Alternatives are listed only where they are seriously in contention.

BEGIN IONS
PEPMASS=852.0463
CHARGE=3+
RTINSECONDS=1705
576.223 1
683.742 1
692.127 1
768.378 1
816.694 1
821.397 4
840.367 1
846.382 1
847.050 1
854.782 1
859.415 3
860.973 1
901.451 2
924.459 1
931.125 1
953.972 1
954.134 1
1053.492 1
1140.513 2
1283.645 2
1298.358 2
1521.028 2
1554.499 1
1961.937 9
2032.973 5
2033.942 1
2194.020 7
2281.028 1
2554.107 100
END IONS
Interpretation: GGC(+57.02)SC(+57.02)AGTYGHYLLHVDQETSNK
Est. probability: 0.60
Neutral mass: 2553.117 Da
Fragment assignments: {"1283.65": "y11", "1961.94": "y17", "2032.97": "y18 +A", "1140.51": "y20²⁺ +SC(+57.02)", "846.38": "parent-NH3³⁺", "2554.11": "parent"}

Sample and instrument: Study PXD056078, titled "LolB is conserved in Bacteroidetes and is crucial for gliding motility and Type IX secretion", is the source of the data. The sample derives from Flavobacterium johnsoniae. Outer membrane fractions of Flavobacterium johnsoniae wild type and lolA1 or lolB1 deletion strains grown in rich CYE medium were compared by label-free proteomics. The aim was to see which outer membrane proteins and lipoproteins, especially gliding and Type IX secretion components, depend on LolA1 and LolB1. Enzyme: trypsin. The data come from timsTOF Pro.